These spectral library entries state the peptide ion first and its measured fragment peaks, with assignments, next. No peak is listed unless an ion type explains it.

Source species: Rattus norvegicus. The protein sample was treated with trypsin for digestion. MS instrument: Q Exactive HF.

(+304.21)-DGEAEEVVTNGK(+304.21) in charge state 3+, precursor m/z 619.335
935.427,100 (b6)
806.385,56 (b5)
677.342,42 (b4)
723.432,33 (y4)
508.341,31 (y2)
606.305,30 (b3)
1034.496,25 (b7)
622.384,24 (y3)
451.320,13 (y1)
907.432,10 (a6)
605.357,9 (y3-17)
822.500,9 (y5)
706.406,9 (y4-17)
259.092,8 (int(EE))
305.214,6 (tag ion)
201.123,5 (int(VT))
201.087,5 (int(EA))
420.241,5 (b1)
241.082,5 (int(EE-18))
805.473,4 (y5-17)
1006.499,3 (a7)
1133.563,3 (b8)
183.113,3 (int(VT-18))
216.098,3 (int(TN))
649.346,2 (a4)
171.149,2 (int(VV-28))
659.330,2 (b4-18)
330.130,2 (int(EAE))
705.423,2 (y4-18)
173.128,2 (int(VT-28))
917.413,2 (b6-18)
578.310,2 (a3)
788.374,2 (b5-18)
477.263,2 (b2)
353.706,2 (y4-17^2)
1016.478,1 (b7-18)
353.214,1 (y4-18^2)
312.119,1 (int(EAE-18))
199.144,1 (int(VV))
Assignment confidence: secure

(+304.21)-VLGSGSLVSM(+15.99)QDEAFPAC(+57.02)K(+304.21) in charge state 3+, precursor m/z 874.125
779.441,100 (y4)
1017.626,53 (b8)
918.558,33 (b7)
805.474,22 (b6)
926.509,20 (y5)
611.351,18 (y2)
900.547,12 (b7-18)
682.388,12 (y3)
451.320,11 (y1)
787.464,11 (b6-18)
1104.659,11 (b9)
404.283,10 (b1)
2620.361,7 (prec)
517.367,7 (b2)
478.160,7 (int(SM(+15.99)QD))
997.546,5 (y6)
235.075,5 (int(SM(+15.99)))
890.563,5 (a7)
718.442,5 (b5)
661.421,4 (b4)
1086.649,4 (b9-18)
363.133,4 (int(SM(+15.99)Q))
120.081,4 (imm(F))
305.214,4 (tag ion)
1251.696,4 (b10)
169.097,4 (int(PA))
574.388,3 (b3)
989.631,3 (a8)
141.102,3 (int(PA-28))
373.135,3 (int(QDE))
1233.685,3 (b10-18)
1430.782,3 (b12-64)
1126.590,3 (y7)
276.101,3 (int(M(+15.99)Q))
391.128,3 (int(M(+15.99)QD))
777.479,2 (a6)
1241.616,2 (y8)
999.617,2 (b8-18)
1630.859,2 (b14-64)
444.172,2 (int(QDEA))
244.093,2 (int(QD))
316.113,2 (int(DEA))
1494.780,2 (b12)
376.288,2 (a1)
1476.771,2 (b12-18)
520.171,1 (int(M(+15.99)QDE))
329.128,1 (int(PAC(+57.02)))
1623.825,1 (b13)
1694.859,1 (b14)
201.087,1 (int(EA))
1315.757,1 (b11-64)
1605.803,1 (b13-18)
245.077,1 (int(DE))
1379.755,1 (b11)
227.066,1 (int(DE-18))
1108.578,1 (y7-18)
306.179,1 (y2^2)
700.431,1 (b5-18)
Assignment confidence: secure

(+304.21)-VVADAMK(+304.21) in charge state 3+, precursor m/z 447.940
451.320,100 (y1)
689.415,96 (b4)
404.283,53 (b1)
503.351,50 (b2)
582.360,32 (y2)
574.388,22 (b3)
760.453,20 (b5)
305.214,13 (tag ion)
376.288,11 (a1)
187.071,8 (int(AD))
653.397,6 (y3)
159.076,5 (int(AD-28))
286.140,4 (int(VAD))
768.423,4 (y4)
732.457,3 (a5)
475.356,3 (a2)
171.113,2 (int(VA))
546.393,1 (a3)
434.293,1 (y1-17)
Assignment confidence: secure